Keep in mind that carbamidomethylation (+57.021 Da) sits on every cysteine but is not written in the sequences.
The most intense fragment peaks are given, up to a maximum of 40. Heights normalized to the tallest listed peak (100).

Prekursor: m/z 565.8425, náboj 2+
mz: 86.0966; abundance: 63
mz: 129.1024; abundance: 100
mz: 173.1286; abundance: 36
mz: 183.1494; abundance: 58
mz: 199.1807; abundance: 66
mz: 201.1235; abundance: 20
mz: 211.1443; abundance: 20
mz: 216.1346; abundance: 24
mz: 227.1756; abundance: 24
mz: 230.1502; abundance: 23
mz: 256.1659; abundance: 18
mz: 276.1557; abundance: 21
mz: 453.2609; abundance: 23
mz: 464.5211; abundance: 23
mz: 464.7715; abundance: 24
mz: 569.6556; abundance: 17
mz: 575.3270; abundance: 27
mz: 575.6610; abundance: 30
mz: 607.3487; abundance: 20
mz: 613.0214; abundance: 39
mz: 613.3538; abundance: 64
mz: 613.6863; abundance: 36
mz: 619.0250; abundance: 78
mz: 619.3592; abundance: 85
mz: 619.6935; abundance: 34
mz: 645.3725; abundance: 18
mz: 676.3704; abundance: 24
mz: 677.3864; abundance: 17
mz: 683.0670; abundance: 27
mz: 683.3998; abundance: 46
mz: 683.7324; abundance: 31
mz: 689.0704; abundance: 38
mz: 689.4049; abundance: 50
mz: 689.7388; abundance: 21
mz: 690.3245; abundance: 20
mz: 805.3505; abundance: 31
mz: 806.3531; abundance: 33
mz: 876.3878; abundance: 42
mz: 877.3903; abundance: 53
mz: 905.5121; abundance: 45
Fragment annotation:
* 276.1557 = y2 +KE
* 227.1756 = b2 +LI
* 199.1807 = a2
* 86.0966 = immonium L/I
Assignment: LITKAVAASKE - low

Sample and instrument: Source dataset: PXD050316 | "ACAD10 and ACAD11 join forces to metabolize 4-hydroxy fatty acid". Material from Homo sapiens was analysed. Sample conditions: material: cell lysate affinity pull-down; extract: anti-HA pull-down. Protease used: Glu-C. Acquisition: HCD on Orbitrap Fusion Lumos.